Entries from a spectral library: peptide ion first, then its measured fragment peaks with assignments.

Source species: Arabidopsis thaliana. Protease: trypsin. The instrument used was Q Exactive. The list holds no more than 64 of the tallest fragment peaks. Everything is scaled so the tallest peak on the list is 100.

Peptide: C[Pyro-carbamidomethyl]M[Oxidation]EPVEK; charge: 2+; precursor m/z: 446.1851
129.103 35 y1-H2O+
130.087 31 y1-NH3+
136.076 12
144.082 9
147.113 42 y1+
149.046 16
167.056 6
169.135 25
175.120 7
179.046 3
197.129 17
199.055 100
209.093 3
223.064 2
225.044 6
227.050 66 b2-CH4SO+
229.120 5
240.135 13
258.146 46 y2-H2O+
258.174 3
263.053 7 a2+
271.669 5
276.157 39 y2+
280.167 7
291.048 70 b2+
293.043 3
324.989 2
326.172 19 internal EPV
328.097 8
341.017 9
341.194 2
344.186 2
356.092 32 b3-CH4SO+
357.150 5
359.030 56
361.027 15
375.227 15 y3+
404.191 3
405.181 9
414.186 24 prec-CH4SO++
420.092 13 b3+
425.151 3
453.146 10 b4-CH4SO+
454.271 3 y4-H2O+
471.138 3
472.279 70 y4+
486.270 2
490.267 3
506.206 6
517.145 3 b4+
519.289 3
534.201 5
542.332 6
552.215 9 b5-CH4SO+
583.312 43 y5-H2O+
601.323 22 y5+
617.341 2
618.359 2
656.297 10
681.254 5 b6-CH4SO+
685.327 6
694.335 7
733.390 2
769.384 3
Estimated probability: 90%

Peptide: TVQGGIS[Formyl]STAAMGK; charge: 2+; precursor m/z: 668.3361
120.082 21
128.108 2
129.103 21 y1-H2O+
130.087 7 y1-NH3+
136.077 7
141.066 2
143.119 9
147.114 13 y1+
158.094 3 internal QG-CO
173.129 100 a2+
175.120 3
183.114 4 b2-H2O+
186.088 8 internal QG
186.124 3 y2-H2O+
199.181 2
201.124 25 b2+
204.135 28 y2+
218.151 2
228.136 3 internal VQ
231.114 7
233.166 10
240.136 3
261.161 3
262.121 4
310.185 3
311.172 22 b3-H2O+
313.150 3
329.184 7 b3+
335.176 20 y3+
339.167 6
359.030 8
406.214 16 y4+
408.190 7
422.193 2
428.183 2
446.192 3
454.199 2
477.253 8 y5+
536.272 2
559.272 45 y12-H2O++
578.298 7 y6+
665.330 16 y7+
695.302 8
712.332 2
713.323 6
734.346 2
762.347 9 y8-H2O+
765.357 3
780.360 37 y8+
783.364 4
791.369 3
814.393 3
847.435 2
893.443 8 y9+
944.455 3
950.466 14 y10+
961.480 3
1007.487 50 y11+
1072.491 2
1073.492 8
1117.531 3 y12-H2O+
1118.529 21 y12-NH3+
1119.514 7
1135.546 12 y12+
Estimated probability: 90%